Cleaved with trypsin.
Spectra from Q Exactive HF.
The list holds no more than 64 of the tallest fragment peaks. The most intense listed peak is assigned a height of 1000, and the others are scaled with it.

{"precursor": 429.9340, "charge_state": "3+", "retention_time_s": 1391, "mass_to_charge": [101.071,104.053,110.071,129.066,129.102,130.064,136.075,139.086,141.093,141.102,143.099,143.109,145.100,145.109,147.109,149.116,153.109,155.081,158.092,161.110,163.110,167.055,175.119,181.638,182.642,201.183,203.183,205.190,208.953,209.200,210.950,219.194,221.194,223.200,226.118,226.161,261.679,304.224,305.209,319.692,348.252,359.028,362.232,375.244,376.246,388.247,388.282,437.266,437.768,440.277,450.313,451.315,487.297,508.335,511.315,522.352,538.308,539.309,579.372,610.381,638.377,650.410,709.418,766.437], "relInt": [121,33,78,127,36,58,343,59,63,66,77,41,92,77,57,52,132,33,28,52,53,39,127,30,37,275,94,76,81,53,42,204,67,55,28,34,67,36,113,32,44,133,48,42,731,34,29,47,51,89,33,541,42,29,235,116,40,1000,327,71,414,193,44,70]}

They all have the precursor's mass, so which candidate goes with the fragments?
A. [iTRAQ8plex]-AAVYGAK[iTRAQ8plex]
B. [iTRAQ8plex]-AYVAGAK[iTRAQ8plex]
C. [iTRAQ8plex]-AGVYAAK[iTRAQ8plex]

[iTRAQ8plex]-AYVAGAK[iTRAQ8plex], choice B.

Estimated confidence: firm
Marked peaks: y1+ at 451.315 | y1++ at 226.161 | y2+ at 522.352 | y2++ at 261.679 | y3+ at 579.372 | y4+ at 650.410 | y5++ at 375.244 | b1+ at 376.246 | b2+ at 539.309 | b3+ at 638.377 | b4+ at 709.418 | b5+ at 766.437 | a1+ at 348.252 | a2+ at 511.315 | a3+ at 610.381 | AG-CO internal at 101.071 | AG internal at 129.066 | immonium Y at 136.075 | intact tag at 305.209